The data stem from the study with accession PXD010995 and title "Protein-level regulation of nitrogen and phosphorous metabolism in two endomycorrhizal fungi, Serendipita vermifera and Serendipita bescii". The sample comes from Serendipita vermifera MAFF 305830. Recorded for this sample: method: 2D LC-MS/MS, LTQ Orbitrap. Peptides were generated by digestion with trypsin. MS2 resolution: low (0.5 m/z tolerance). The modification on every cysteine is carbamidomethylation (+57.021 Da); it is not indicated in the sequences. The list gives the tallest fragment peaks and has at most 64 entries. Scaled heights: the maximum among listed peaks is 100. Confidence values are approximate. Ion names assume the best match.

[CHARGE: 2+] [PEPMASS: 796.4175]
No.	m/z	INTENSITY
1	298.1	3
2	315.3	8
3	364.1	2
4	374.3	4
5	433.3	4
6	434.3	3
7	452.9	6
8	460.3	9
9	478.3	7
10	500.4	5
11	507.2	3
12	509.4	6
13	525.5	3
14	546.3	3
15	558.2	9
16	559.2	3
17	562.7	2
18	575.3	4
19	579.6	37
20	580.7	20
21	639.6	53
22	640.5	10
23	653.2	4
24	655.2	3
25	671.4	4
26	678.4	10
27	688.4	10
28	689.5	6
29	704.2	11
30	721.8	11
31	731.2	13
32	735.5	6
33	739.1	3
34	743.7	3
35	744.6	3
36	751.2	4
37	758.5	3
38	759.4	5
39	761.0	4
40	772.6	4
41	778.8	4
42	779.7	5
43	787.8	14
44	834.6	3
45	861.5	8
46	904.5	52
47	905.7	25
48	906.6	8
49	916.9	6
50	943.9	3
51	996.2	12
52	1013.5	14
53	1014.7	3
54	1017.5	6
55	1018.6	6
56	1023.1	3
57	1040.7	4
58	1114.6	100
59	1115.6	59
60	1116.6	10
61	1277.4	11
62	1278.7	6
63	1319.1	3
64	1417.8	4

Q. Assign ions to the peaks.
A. y5 579.6; y6 678.4; y8 904.5; y8^2 452.9; y9 1017.5; y9^2 509.4; y10 1114.6; y11^2 639.6; y12^2 704.2; b3 315.3; b4 478.3; b5 575.3; b6 688.4; b9 1013.5; b13 1417.8; b3-NH3 298.1; b4-H2O 460.3; b6-NH3 671.4; b5-NH3 or y10^2 558.2; y8+i 905.7; y10+i 1115.6

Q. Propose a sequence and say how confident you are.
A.
1. NAEYPLPEVPHAVR 99%

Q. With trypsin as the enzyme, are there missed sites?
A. Zero.

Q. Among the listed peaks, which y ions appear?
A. y5, y6, y8, y9, y10, y11 and y12.

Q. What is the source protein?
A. Glyoxal oxidase (M408DRAFT_16683, A0A0C2XDS2), residues 324 to 337.